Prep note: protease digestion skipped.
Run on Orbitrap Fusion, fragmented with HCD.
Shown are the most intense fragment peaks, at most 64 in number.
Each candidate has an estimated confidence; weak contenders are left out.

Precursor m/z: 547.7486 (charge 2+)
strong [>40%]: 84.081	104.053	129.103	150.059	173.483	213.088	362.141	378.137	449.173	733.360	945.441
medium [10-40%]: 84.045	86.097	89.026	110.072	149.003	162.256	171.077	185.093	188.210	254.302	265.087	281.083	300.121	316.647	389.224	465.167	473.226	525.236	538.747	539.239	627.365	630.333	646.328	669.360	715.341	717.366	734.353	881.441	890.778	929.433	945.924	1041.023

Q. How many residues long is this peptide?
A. Length: 9 residues.

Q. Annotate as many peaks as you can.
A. y1 +M 150.059 | y2 +D 265.087 | y3 +P 362.141 | y4 +S 449.173 | b3 +KIM(ox) 389.224 | b5 +EQ 646.328 | b6 +S 733.360 | b8 +PD 945.441 | b8²⁺ 473.226 | b6-CH4SO 669.360 | b8-CH4SO 881.441 | precursor-H2O²⁺ 538.747 | precursor-NH3²⁺ 539.239 | int SP 185.093 | int PD 213.088 | int SPD 300.121 | immonium E-H2O 84.045 | immonium K-NH3 84.081 | immonium L/I 86.097 | immonium M 104.053

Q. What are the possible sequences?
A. {"KIM(ox)EQSPDM": "very strong"}

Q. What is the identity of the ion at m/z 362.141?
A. m/z 362.141 represents y3, namely the last 3 residues (PDM), charge 1+.

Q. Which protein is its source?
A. Transcription factor SOX-11 (SOX11, P35716), residues 66 to 74 (shared; other genes: 1).